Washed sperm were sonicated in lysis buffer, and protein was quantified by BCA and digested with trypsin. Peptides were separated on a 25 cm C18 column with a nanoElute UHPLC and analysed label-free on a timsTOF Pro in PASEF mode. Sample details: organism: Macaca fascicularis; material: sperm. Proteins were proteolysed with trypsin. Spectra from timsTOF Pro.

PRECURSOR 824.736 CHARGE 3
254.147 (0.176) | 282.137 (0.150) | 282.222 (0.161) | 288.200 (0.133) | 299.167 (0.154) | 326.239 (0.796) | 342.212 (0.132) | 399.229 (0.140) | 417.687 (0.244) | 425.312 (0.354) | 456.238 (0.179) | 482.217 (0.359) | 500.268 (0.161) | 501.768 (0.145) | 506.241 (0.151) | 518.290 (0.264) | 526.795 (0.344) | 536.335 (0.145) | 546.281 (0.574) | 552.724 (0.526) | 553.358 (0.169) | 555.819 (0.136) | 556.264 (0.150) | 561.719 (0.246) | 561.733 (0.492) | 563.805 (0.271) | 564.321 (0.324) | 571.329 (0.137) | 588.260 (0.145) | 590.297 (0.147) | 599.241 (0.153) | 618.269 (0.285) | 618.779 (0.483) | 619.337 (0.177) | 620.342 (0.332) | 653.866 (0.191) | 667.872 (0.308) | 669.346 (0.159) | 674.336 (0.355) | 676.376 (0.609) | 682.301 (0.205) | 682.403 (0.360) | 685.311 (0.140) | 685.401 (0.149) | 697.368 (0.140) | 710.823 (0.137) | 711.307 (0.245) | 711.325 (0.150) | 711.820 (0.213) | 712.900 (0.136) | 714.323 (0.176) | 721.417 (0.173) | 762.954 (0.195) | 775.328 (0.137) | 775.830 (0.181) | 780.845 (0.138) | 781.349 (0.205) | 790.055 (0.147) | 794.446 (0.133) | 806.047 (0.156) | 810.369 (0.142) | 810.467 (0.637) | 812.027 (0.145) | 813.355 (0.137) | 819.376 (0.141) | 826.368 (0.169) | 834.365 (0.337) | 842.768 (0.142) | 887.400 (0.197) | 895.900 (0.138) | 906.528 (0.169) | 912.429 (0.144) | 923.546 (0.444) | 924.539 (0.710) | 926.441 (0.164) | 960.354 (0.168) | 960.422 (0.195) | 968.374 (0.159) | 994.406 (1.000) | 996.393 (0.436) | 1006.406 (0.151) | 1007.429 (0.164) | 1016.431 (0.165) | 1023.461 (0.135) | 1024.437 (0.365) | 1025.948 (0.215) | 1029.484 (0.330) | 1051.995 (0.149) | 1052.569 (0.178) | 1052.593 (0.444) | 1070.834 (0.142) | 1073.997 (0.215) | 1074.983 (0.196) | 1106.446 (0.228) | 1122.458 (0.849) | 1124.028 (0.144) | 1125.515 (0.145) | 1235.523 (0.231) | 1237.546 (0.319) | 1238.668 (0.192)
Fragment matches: 288.20 y(2); 546.28 y(4); 674.34 y(5); 834.37 y(6); 417.69 y(6)++; 994.41 y(7); 1122.46 y(8); 561.73 y(8)++; 1235.52 y(9); 618.27 y(9)++; 682.30 y(10)++; 710.82 y(11)++; 775.33 y(12)++; 895.90 y(14)++; 960.42 y(15)++; 1024.44 y(16)++; 1074.00 y(17)++; 326.24 b(3); 425.31 b(4); 553.36 b(5); 682.40 b(6); 810.47 b(7); 923.55 b(8); 1052.59 b(9); 399.23 y(3)-H2O; 552.72 y(8)-H2O++; 887.40 y(14)-NH3++; 536.34 b(5)-NH3; 906.53 b(8)-NH3; 299.17 int GQL; 456.24 int VVQE; 711.33 y(11)++ isotope; 711.82 y(11)++ 2nd isotope; 775.83 y(12)++ isotope
Putative peptide: LLVVQEQLEGQLQC(+57.02)C(+57.02)QEELR
Probability: 99%
Modified residues: carbamidomethylation on C14 and carbamidomethylation on C15
Share of listed intensity explained: 45%
Cleavages seen: 15 of 19
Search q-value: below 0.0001
Measured neutral mass: 2471.186 Da